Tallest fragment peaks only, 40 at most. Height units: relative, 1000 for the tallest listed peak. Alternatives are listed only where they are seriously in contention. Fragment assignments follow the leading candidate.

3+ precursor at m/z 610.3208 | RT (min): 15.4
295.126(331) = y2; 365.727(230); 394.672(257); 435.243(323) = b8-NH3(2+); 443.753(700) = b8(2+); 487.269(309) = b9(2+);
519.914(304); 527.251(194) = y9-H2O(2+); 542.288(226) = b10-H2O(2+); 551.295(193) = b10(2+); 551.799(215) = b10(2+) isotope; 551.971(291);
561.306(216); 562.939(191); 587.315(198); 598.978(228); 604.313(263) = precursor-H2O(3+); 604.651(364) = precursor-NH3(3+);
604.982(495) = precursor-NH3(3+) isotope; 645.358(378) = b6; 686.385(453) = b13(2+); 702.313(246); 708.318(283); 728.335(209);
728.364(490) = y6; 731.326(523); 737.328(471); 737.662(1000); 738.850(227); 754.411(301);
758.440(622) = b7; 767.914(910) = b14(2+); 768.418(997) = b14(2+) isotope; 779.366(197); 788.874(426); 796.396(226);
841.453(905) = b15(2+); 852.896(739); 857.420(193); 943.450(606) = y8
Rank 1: KAKTSEIQSQAKAYFE - very strong
PTMs: none; Calculated monoisotopic mass: 1827.9367 Da; Precursor mass error: +2.1 ppm; Backbone bonds with an ion: 8 of 15; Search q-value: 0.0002; From protein: Apolipoprotein A-II (Apoa2, P09813); Location: 51-66; Species: Mus musculus; Precursor neutral mass: 1827.941 Da; Residues the ladder does not order: K1-E6, A11-A13

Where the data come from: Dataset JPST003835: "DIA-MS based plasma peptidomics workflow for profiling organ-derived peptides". The sample was obtained from Mus musculus. Sample conditions: material: kidney; extract: endogenous peptide extract. Digestion protocol: none (no protease). Run on timsTOF HT.